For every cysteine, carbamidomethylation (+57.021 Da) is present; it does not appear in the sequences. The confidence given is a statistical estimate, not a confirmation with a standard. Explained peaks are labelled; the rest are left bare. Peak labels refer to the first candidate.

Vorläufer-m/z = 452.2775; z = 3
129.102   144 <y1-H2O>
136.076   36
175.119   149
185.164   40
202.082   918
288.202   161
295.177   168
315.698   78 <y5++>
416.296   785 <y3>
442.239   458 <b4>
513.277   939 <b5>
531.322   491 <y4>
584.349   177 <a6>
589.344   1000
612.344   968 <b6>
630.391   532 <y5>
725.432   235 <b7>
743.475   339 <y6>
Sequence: RGIDAVLVDIRK
Conf.: 0.99
Elemental formula: C59H107N19O17
Calculated mass: 1353.8092 Da
Precursor error: +1.1 ppm
Intensity explained: 68%
Backbone bonds with an ion: 6 of 11
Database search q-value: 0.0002
Observed mass: 1353.811 Da

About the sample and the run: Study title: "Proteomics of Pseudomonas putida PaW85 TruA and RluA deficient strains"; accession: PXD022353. Sample species: Pseudomonas putida KT2440. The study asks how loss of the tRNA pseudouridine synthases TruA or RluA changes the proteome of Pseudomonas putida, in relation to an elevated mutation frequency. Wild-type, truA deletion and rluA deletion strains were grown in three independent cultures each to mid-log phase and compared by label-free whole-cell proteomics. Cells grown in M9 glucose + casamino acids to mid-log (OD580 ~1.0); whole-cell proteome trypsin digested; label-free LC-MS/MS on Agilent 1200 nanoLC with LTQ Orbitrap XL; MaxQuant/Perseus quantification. The protease used was trypsin. The mass spectrometer used for acquisition was LTQ Orbitrap XL.